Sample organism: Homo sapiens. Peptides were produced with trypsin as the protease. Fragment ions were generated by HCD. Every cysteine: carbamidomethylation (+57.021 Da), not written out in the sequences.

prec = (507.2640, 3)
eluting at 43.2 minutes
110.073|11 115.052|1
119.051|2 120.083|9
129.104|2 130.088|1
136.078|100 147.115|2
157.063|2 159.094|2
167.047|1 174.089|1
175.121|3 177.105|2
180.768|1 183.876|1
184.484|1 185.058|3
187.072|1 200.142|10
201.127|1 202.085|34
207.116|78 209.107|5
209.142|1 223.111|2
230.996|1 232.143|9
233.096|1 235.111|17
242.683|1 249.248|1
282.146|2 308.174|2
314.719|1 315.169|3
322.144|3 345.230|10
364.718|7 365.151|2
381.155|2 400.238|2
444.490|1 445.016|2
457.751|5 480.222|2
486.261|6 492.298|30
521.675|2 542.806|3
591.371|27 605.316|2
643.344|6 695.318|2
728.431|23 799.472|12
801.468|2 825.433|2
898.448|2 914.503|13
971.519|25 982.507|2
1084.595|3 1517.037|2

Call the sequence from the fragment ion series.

Precursor record: m/z 507.2640 | charge 3+ | neutral mass 1518.770 Da.

Start at 19.018 (water plus a proton) and follow the y series from the C-terminus:
y1 175.121: +156.103 = R
y2 232.143: +57.022 = G
y3 345.230: +113.087 = L/I
y4 492.298: +147.068 = F
y5 591.371: +99.073 = V
y6 728.431: +137.060 = H
y7 799.472: +71.041 = A
y8 914.503: +115.031 = possibly D
y9 971.519: +57.016 = G
y10 1084.595: +113.076 = L/I
Last y -> MH+ (whole peptide): 435.18 = unidentified residues

b series, N-terminal end first, starting from the mass of a proton (1.007):
b2 235.111: +234.104 = a gap, perhaps A + Y, or F + S, or H + P
b3 322.144: +87.033 = S

Joining the ladders at b 322.144 and y 1084.595: 114.05 = N

So far the sequence reads [234.104]SNLG[115.031]AHVFLGR, with masses in place of the unread parts. Leu and Ile weigh the same, so both are written L.

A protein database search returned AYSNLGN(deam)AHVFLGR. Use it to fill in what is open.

234.104: AY, 234.100 by calculation
115.031: N(deam), 115.027 by calculation
The whole peptide comes to 1518.758 Da, against 1518.770 measured.

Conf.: 0.99
Explained peaks: 110.07 H immonium | 120.08 F immonium | 136.08 Y immonium | 174.09 internal SN-CO | 175.12 y1 | 187.07 internal N(deam)A | 202.09 internal SN | 207.12 a2 | 209.11 internal AH | 232.14 y2 | 235.11 b2 | 308.17 internal AHV | 315.17 internal SNL | 322.14 b3 | 345.23 y3 | 364.72 y6 2+ | 365.15 internal YSN | 381.16 internal GN(deam)AH | 400.24 y7 2+ | 457.75 y8 2+ | 486.26 y9 2+ | 492.30 y4 | 542.81 y10 2+ | 591.37 y5 | 643.34 y12 2+ | 728.43 y6 | 799.47 y7 | 914.50 y8 | 971.52 y9 | 1084.60 y10